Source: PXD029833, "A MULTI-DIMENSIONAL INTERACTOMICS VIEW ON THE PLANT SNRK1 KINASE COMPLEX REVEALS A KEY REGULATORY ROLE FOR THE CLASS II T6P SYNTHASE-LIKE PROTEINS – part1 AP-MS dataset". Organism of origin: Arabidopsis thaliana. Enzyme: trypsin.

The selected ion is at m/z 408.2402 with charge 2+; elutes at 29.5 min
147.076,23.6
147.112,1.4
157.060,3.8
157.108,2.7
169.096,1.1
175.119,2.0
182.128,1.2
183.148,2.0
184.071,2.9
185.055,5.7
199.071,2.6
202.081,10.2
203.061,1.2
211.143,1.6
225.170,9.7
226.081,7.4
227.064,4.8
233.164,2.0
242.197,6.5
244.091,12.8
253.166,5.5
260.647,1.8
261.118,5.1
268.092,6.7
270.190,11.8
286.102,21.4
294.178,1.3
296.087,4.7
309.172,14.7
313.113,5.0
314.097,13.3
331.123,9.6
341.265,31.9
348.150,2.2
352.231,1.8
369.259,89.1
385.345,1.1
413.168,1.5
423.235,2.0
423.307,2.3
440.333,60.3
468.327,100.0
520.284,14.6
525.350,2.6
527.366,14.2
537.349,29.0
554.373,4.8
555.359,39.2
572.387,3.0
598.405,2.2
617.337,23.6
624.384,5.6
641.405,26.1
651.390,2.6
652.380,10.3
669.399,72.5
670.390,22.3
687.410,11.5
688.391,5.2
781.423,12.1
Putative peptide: RIVVSNQ (confidence 98%)
Modified residues: none; Formula: C34H62N12O11; Bond coverage: 5 of 6; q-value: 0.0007; Termini: one end was not made by the enzyme
Assignments:
- y1, 147.076
- internal SN-H2O, 184.071
- internal SN, 202.081
- a2, 242.197
- y2-NH3, 244.091
- b2-NH3, 253.166
- y2, 261.118
- b2, 270.190
- y3-NH3, 331.123
- a3, 341.265
- y3, 348.150
- b3-NH3, 352.231
- b3, 369.259
- a4, 440.333
- b4, 468.327
- a5, 527.366
- b5-H2O, 537.349
- b5, 555.359
- a6, 641.405
- b6-H2O, 651.390
- b6-NH3, 652.380
- b6, 669.399